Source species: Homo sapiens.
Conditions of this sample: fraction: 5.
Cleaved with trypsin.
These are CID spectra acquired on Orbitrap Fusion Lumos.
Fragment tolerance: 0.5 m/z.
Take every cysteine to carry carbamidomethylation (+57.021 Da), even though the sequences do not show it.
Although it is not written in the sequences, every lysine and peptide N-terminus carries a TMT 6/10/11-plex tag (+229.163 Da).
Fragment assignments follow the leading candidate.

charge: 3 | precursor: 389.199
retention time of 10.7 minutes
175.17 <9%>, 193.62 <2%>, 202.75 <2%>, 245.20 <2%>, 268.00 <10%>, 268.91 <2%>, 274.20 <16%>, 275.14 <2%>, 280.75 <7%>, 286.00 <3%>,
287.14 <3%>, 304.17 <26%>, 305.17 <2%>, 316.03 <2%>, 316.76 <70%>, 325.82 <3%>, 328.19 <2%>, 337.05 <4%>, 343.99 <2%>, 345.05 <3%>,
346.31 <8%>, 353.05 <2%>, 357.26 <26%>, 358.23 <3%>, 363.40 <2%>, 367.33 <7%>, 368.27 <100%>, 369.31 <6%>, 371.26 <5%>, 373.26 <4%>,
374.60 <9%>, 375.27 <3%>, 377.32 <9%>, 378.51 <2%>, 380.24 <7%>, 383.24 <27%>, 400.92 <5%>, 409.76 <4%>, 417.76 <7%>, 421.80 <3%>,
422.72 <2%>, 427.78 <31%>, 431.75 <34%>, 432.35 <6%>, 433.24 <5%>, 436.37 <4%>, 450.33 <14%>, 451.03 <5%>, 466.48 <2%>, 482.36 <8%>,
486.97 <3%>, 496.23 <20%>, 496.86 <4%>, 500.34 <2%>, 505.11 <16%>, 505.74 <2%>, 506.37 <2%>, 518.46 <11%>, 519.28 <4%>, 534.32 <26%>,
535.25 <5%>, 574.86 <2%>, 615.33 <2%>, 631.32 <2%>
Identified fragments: y1 175.17, y4++ 268.00, y2 304.17, b3++ 316.76, p-H2O+++ 383.24, b5++ 431.75, b6++ 496.23, y4 534.32, y4 13C 535.25
Best candidate: RMDTEER, 98%
Molecular formula: C43[13C]4H81N14[15N]O17S; Calculated monoisotopic mass: 1164.5760 Da; Share of listed intensity explained: 36%; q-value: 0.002; Protein match: OTU domain-containing protein 4 (OTUD4, Q01804); Order taken from the database: R1-D3, T4-E5